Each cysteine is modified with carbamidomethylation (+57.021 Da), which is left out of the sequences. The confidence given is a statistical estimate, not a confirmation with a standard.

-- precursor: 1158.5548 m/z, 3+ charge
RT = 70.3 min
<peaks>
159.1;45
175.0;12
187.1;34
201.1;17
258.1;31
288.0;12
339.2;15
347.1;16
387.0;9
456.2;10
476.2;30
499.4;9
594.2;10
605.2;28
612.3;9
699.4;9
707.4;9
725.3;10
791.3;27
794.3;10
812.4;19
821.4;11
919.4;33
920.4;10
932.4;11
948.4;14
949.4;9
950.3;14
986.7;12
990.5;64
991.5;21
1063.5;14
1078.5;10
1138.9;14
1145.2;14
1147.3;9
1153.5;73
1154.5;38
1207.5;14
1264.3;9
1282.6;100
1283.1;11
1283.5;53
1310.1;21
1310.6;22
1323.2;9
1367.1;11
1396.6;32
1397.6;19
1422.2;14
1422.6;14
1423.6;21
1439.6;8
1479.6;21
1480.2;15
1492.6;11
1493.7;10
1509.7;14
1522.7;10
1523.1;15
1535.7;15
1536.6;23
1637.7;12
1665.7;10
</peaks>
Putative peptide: SVAESPQLHEEESLKEQLR(cit)EYAQWEEATR (0.95)
Calculated mass: 3472.6383 Da
Error: +1.2 ppm
Bonds covered: 19 of 28
Observed mass: 3472.643 Da
Residues whose order the peaks leave open: S1-V2, S5-Q7, H9-E10, E12-S13, K15-L18, A27-T28
Matched peaks: 175.0 (y1 +R), 347.1 (y3 +AT), 476.2 (y4 +E), 605.2 (y5 +E), 791.3 (y6 +W), 919.4 (y7 +Q), 990.5 (y8 +A), 1153.5 (y9 +Y), 1282.6 (y10 +E), 1439.6 (y11 +R(cit)), 187.1 (b2 +SV), 258.1 (b3 +A), 387.0 (b4 +E), 699.4 (b7 +SPQ), 812.4 (b8 +L), 1078.5 (b10 +HE), 1207.5 (b11 +E), 1423.6 (b13 +ES), 1536.6 (b14 +L), 1422.6 (y11-NH3), 456.2 (b5-H2O), 794.3 (b8-H2O), 932.4 (b9-NH3), 159.1 (immonium W), 920.4 (y7 isotope), 991.5 (y8 isotope), 1154.5 (y9 isotope)

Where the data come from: Enzyme used for proteolysis: trypsin. Which fragmentation method? HCD. Low-resolution MS/MS; allow 0.5 m/z on fragment masses.